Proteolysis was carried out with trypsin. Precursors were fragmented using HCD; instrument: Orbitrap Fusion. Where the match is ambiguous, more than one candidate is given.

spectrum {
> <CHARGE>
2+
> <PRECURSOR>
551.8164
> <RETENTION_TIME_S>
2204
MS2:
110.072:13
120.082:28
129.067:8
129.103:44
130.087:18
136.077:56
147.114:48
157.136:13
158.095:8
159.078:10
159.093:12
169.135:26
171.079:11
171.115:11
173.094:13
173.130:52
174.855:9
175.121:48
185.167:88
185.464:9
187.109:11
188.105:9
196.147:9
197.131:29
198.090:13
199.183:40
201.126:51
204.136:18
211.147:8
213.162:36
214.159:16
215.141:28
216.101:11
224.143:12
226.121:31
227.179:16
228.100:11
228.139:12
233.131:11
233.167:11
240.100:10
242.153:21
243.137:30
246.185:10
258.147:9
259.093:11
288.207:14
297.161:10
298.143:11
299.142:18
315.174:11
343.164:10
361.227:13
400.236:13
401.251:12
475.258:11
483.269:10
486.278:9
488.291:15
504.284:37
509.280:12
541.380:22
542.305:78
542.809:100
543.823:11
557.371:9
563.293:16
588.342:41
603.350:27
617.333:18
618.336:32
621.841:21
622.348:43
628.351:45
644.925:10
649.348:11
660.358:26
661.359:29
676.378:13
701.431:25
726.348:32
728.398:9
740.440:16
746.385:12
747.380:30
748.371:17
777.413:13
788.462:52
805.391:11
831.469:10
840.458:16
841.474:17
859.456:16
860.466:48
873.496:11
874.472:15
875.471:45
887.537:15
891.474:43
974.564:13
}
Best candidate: QSVSINDIVK
Probability: 0.99
Alternatives: none
PTMs: none
Chemical formula: C47H83N13O17
Matched intensity: 21%
Bonds covered: 7 of 9
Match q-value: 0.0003
Annotated peaks:
- 147.114: y1
- 246.185: y2
- 588.342: y5
- 701.431: y6
- 788.462: y7
- 887.537: y8
- 974.564: y9
- 216.101: b2
- 315.174: b3
- 129.103: y1-H2O
- 130.087: y1-NH3
- 198.090: b2-H2O
- 297.161: b3-H2O
- 298.143: b3-NH3
- 726.348: b7-H2O
- 188.105: a2
- 542.809: precursor-H2O 2+